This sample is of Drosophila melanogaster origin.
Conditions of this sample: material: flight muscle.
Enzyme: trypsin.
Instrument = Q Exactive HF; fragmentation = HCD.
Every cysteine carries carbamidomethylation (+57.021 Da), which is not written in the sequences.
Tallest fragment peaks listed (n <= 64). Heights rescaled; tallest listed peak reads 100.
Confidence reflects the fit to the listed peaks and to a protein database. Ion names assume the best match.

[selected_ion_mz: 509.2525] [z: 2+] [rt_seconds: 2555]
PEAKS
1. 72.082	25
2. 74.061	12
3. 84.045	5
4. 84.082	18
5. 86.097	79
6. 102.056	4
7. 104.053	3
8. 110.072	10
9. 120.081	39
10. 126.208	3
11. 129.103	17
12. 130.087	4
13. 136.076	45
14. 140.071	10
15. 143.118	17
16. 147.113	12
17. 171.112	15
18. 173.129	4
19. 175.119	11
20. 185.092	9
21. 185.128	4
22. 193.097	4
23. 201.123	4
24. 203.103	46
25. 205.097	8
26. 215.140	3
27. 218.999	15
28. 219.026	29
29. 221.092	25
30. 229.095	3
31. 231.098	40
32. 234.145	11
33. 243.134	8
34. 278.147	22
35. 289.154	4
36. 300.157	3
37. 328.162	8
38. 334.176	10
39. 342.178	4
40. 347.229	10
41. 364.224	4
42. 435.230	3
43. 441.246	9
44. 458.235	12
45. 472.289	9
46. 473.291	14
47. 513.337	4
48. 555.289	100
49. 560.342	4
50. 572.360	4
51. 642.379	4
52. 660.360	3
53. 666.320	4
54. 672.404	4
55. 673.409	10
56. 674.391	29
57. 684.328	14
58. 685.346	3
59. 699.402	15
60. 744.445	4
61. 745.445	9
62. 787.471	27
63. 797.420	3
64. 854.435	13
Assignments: {"84.045": "imm(E-18)", "86.097": "imm(L/I)", "102.056": "imm(E)", "136.076": "imm(Y)", "175.119": "y1", "193.097": "a2", "221.092": "b2", "278.147": "y5^2+", "300.157": "int GLE", "334.176": "b3", "458.235": "y4", "555.289": "y5", "666.320": "y6-18", "684.328": "y6", "797.420": "y7", "854.435": "y8"}
Possible identities:
#1 YGLEPPGER (prob. 0.99)
Formula: C45H68N12O15 | Calculated monoisotopic mass: 1016.4927 Da | Intensity explained: 39% | Bonds covered: 6 of 8 | Observed mass: 1016.490 Da